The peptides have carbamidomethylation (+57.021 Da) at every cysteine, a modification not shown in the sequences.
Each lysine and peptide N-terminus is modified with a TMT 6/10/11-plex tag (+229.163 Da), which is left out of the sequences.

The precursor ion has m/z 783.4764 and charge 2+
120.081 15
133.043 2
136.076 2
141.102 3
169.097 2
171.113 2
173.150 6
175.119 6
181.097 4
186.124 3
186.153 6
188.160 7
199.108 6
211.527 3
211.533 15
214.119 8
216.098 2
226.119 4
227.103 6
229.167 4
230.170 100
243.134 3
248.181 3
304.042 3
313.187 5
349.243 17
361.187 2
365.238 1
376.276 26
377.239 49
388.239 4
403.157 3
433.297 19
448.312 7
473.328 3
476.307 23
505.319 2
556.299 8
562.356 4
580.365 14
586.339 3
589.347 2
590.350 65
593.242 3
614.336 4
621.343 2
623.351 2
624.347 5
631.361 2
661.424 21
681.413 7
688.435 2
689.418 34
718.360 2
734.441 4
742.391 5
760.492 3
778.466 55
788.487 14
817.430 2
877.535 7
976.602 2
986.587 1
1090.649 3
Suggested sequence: FVNVVPTFGK
Match probability: 99%
Mods: only the fixed ones
Monoisotopic mass: 1564.9383 Da
Mass error: -0.0 ppm
Explained intensity: 79%
Protein match: Ubiquitin-like FUBI-ribosomal protein eS30 fusion protein (Fau, P62862)
Residues: 116-125
Residues whose order the peaks leave open: none
Assignments: imm F = 120.08; int. PT-CO = 171.11; int. PT-H2O = 181.10; int. VN-CO = 186.12; int. PT = 199.11; int. VN = 214.12; tag ion = 230.17; int. VNV = 313.19; a1 = 349.24; y1 = 376.28; b1 = 377.24; y2 = 433.30; a2 = 448.31; b2 = 476.31; a3 = 562.36; y3 = 580.37; b3 = 590.35; a4 = 661.42; y4 = 681.41; b4 = 689.42; a5 = 760.49; y5 = 778.47; b5 = 788.49; y6 = 877.54; y7 = 976.60; b7 = 986.59; y8 = 1090.65

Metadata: Source organism: Mus musculus. Sample conditions: material: liver. Protease for the digest: trypsin. Measured on Q Exactive HF.